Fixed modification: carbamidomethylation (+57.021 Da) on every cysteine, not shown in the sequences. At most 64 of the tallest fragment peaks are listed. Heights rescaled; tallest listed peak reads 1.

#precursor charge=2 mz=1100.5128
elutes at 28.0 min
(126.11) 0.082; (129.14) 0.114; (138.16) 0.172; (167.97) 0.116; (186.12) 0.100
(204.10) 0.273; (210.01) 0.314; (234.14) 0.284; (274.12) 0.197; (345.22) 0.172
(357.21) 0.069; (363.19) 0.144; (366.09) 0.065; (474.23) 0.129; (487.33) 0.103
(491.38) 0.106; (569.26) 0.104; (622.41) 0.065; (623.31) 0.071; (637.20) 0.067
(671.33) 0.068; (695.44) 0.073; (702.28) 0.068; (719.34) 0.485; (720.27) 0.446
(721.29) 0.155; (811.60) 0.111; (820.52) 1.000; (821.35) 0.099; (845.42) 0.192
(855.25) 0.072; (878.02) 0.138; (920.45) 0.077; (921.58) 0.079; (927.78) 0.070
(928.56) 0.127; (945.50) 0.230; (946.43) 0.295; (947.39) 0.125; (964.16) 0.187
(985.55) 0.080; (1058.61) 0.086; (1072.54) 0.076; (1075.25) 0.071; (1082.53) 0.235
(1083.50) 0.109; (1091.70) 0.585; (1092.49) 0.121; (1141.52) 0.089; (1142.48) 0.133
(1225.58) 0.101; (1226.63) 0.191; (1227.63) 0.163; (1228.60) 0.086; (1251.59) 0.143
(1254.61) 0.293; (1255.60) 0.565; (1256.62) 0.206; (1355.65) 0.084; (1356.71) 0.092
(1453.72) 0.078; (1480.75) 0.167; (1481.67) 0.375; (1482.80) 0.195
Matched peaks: y2 +SK at 234.14, y3 +E at 363.19, y4 +Q at 491.38, y5 +M at 622.41, y6 +P at 719.34, y8 +PE at 945.50, y9 +L at 1058.61, y12 +PQ(+0.98)A at 1355.65, y15(2+) +GAR at 820.52, y16(2+) +D at 878.02, y17(2+) +T at 928.56, y18(2+) +A at 964.16, b3 +SGE at 274.12, b9 at 845.42, b12 +PQ(+0.98)A at 1142.48, b13 +L at 1255.60, b15 +PE at 1481.67, y1-H2O at 129.14, y4-NH3 at 474.23, y6-NH3 at 702.28, y15-H2O(2+) at 811.60, b8-H2O at 671.33, a15 at 1453.72, b4 or y3-H2O at 345.22, prec-H2O(2+) at 1091.70, b13 13C at 1256.62, b15 13C at 1482.80
Hits:
1. SGEATDGARPQ(+0.98)ALPEPMQESK [95%]
Formula: C90H146N26O36S
Precursor mass error: -0.1 ppm
Explained intensity: 55%
Cleavages seen: 12 of 20
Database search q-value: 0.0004
Protein: Chromogranin-A (CHGA, P10645)
Residues whose order the peaks leave open: S1-E3, G7-R9, P10-A12, P14-E15, S20-K21

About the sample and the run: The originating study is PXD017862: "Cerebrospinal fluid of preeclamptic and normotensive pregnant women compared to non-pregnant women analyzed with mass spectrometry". Sample from Homo sapiens. Conditions of this sample: material: cerebrospinal fluid. The peptides result from digestion with trypsin. How were the spectra acquired? On Orbitrap Fusion Lumos, using HCD. MS2 resolution: low (0.5 m/z tolerance).